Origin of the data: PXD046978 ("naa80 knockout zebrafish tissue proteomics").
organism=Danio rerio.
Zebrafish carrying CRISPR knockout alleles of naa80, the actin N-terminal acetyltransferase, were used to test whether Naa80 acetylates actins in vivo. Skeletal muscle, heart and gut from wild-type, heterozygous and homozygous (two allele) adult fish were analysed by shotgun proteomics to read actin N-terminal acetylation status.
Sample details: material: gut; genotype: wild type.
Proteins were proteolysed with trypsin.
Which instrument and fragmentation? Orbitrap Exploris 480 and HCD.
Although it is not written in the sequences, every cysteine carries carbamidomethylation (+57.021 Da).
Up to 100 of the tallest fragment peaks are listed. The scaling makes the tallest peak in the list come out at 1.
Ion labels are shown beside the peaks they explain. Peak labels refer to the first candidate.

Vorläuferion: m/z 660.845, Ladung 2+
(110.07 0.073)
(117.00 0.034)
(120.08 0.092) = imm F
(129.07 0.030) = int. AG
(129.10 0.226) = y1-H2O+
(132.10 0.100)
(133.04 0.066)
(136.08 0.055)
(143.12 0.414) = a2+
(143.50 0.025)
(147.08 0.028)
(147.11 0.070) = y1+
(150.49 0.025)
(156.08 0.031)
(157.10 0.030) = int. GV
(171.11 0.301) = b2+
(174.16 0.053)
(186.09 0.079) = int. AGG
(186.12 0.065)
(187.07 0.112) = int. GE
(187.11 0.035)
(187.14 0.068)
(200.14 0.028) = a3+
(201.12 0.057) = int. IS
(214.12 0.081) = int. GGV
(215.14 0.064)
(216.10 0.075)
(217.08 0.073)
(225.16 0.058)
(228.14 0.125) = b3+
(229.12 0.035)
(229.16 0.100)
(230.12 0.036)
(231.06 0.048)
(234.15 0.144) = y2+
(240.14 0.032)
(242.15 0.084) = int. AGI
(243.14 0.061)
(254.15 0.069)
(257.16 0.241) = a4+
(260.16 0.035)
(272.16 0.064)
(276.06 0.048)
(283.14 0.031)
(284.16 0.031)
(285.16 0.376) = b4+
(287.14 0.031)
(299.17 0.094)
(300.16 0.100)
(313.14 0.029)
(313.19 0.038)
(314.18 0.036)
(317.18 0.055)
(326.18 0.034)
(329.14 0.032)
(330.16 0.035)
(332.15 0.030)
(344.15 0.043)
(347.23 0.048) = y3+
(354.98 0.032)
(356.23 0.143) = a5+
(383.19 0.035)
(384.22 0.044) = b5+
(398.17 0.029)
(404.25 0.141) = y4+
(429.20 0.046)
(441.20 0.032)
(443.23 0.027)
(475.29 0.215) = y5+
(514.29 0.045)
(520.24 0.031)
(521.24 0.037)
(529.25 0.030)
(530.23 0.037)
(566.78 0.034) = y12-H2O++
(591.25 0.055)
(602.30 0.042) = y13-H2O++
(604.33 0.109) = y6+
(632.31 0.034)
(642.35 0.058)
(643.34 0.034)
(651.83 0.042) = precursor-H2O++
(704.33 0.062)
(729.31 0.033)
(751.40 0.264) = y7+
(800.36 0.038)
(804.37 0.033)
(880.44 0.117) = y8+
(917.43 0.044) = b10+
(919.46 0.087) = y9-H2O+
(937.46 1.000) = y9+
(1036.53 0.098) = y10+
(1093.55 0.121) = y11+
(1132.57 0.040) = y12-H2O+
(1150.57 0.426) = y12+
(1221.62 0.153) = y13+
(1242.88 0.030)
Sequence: VAGGVGEFEAGISK
ID confidence: near certain, 99%
Modified residues: none
Chemical formula: C58H93N15O20
Backbone bonds with an ion: 13 of 13
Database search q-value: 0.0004
Termini: one end was not made by the enzyme
Order not shown by the fragments: none